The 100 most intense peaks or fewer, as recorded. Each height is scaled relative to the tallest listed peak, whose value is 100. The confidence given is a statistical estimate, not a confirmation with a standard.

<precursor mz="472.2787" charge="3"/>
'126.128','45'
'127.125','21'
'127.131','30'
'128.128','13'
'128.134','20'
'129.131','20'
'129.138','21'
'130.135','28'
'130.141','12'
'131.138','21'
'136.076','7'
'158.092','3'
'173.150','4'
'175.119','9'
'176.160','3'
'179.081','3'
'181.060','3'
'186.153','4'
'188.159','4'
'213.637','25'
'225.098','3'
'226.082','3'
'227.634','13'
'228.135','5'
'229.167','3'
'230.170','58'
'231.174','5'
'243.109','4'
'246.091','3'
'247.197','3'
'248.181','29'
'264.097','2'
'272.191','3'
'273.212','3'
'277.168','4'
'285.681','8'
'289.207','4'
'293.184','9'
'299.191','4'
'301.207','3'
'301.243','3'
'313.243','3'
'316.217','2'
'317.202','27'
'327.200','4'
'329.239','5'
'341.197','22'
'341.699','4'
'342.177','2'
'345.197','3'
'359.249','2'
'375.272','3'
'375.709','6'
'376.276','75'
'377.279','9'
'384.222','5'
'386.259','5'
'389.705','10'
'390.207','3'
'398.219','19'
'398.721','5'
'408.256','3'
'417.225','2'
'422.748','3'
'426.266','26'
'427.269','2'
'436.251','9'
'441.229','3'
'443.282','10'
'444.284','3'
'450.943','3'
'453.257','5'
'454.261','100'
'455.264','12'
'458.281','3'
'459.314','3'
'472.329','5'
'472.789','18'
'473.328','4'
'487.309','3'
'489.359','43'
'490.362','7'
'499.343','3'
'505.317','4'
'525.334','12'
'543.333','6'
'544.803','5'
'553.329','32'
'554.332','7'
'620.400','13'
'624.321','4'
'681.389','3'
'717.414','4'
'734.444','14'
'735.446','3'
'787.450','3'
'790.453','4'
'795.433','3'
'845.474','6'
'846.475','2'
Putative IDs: {"[+229.1629]-SHVQNMIK[+229.1629]": "99%"}
Mods: a TMT 6/10/11-plex tag on the N-terminus and a TMT 6/10/11-plex tag on K8
Calculated monoisotopic mass: 1413.8168 Da
Precursor error: -1.8 ppm
Intensity explained: 75%
Protein match: Large ribosomal subunit protein uL6 (RPL9, P32969)
Position in protein: 75-82
Organism: Homo sapiens
Precursor neutral mass: 1413.814 Da
Fragment ions:
- reporter, 126.128
- reporter, 127.125
- reporter, 127.131
- reporter, 128.128
- reporter, 128.134
- reporter, 129.131
- reporter, 129.138
- reporter, 130.135
- reporter, 130.141
- reporter, 131.138
- b2(2+), 227.634
- int(VQ), 228.135
- intact tag, 230.170
- intact tag isotope, 231.174
- int(QN), 243.109
- int(NM), 246.091
- b3(2+), 277.168
- a1, 289.207
- b1, 317.202
- b4(2+), 341.197
- b4(2+) isotope, 341.699
- int(VQN), 342.177
- y1-17, 359.249
- y1, 376.276
- y1 isotope, 377.279
- b5-17(2+), 389.705
- b5-17(2+) isotope, 390.207
- b5(2+), 398.219
- b5(2+) isotope, 398.721
- a2, 426.266
- a2 isotope, 427.269
- b2-18, 436.251
- b2, 454.261
- b2 isotope, 455.264
- y2, 489.359
- y2 isotope, 490.362
- a3, 525.334
- b3, 553.329
- b3 isotope, 554.332
- y3, 620.400
- b4, 681.389
- y4-17, 717.414
- y4, 734.444
- y4 isotope, 735.446
- b5, 795.433
- y5-17, 845.474
- y5-17 isotope, 846.475

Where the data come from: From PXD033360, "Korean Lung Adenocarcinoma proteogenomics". The sample originates from Homo sapiens. Sample conditions: material: lung tissue; clinical group: never-smoker lung adenocarcinoma without EGFR or ALK alteration; extract: tryptic peptides, high-pH reversed-phase fraction, global proteome; fraction: 9. Protein digestion was performed with trypsin. Instrument: Q Exactive (fragmentation by HCD).